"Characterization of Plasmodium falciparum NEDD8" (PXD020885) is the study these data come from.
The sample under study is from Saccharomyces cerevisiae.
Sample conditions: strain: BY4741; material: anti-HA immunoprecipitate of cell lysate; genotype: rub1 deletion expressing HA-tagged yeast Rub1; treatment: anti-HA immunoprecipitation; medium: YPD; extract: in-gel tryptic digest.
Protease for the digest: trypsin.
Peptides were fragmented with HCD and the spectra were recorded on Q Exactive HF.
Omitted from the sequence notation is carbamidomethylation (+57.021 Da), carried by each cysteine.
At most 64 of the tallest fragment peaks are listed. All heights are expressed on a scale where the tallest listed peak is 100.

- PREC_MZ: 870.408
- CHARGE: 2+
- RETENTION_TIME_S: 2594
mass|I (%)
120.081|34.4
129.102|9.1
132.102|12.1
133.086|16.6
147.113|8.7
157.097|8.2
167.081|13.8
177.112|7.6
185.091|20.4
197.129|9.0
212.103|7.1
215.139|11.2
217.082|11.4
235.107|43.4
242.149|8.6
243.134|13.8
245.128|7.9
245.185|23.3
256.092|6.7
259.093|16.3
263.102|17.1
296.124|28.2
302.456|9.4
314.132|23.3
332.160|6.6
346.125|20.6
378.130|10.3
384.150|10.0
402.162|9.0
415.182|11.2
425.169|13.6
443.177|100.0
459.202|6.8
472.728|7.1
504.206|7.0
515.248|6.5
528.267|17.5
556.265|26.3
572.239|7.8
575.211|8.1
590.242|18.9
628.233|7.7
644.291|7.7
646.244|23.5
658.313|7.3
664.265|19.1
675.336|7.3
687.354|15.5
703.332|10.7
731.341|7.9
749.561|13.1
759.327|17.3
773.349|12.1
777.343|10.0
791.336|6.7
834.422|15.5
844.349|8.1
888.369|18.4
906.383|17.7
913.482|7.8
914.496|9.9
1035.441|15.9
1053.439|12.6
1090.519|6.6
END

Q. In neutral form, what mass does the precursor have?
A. 1738.801 Da, obtained as 2 × (m/z − 1.00728).

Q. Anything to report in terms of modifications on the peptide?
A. No, none.

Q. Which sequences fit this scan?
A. DFDGTGALEFPSEEIL, probability 0.99

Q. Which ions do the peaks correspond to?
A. PSEE internal = 443.18, a2 = 235.11, Imm-F = 120.08, PSE-H2O internal = 296.12, b7-H2O = 646.24, PSE internal = 314.13, y2 = 245.19, SEE internal = 346.13, b7 = 664.27, b9-H2O = 888.37, b9 = 906.38, b8-H2O = 759.33, b2 = 263.10, b10-H2O = 1035.44, y6 = 687.35, y7 = 834.42, b10 = 1053.44, y1 = 132.10, b3 = 378.13, b8 = 777.34, GAL internal = 242.15, b6-H2O = 575.21, FPS internal = 332.16